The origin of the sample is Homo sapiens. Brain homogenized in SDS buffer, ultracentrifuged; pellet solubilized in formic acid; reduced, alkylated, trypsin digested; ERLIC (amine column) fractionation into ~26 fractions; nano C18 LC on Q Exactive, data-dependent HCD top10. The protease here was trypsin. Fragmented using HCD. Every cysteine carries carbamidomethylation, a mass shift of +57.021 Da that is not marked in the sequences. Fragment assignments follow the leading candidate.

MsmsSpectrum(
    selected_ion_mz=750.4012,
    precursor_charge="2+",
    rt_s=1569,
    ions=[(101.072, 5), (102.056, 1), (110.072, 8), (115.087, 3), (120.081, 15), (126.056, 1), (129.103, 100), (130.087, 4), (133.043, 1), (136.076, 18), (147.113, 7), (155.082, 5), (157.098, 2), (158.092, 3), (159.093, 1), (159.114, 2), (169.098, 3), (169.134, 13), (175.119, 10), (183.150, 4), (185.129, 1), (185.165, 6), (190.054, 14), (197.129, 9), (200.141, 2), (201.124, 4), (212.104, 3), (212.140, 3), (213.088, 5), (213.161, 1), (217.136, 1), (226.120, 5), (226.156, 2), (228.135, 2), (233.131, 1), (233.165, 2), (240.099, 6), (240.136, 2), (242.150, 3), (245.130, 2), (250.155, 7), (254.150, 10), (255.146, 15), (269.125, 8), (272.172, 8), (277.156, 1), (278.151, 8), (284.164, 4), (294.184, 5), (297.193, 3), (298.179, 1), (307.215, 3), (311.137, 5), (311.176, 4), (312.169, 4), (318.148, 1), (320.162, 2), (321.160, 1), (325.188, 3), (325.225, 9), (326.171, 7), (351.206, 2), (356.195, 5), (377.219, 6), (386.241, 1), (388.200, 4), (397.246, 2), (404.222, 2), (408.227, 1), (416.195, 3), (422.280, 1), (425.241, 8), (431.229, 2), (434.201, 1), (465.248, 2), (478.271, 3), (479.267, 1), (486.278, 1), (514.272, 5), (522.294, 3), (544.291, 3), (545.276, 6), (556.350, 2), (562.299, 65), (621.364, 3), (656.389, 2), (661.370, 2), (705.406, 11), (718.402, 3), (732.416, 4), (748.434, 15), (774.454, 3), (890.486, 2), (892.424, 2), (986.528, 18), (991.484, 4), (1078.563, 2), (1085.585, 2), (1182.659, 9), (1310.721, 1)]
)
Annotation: y1 +K (147.113), y2 +F (294.184), y3 +N (408.227), y4 +G (465.248), y5 +P (562.299), y6 +V (661.370), y7 +L (774.454), y9 +PD (986.528), y11 +PV (1182.659), b1 +(+42.01)-M(+15.99) (190.054), b2 +K (318.148), b4 +PV (514.272), y1-18 (129.103), y1-17 (130.087), y2-17 (277.156), y5-17 (545.276), b2-64 (254.150), b3-64 (351.206), a4 (486.278), precursor-64(2+) (718.402), int PGN (269.125), int KPV (325.225), int PDL (326.171), int PGNF (416.195), int KPVP (422.280), int VPDL (425.241), int PVPDL (522.294), int PVPDLV (621.364), immonium F (120.081)
Hits: {"(+42.01)-M(+15.99)KPVPDLVPGNFK": 0.99}
PTMs: acetylation on the N-terminus and oxidation on M1; Calculated mass: 1498.7854 Da; Precursor mass error: +1.6 ppm; Bond coverage: 10 of 12; From protein: Fibrinogen alpha chain (FGA, P02671); Protein positions: 226-238; Species: Homo sapiens; Precursor neutral mass: 1498.788 Da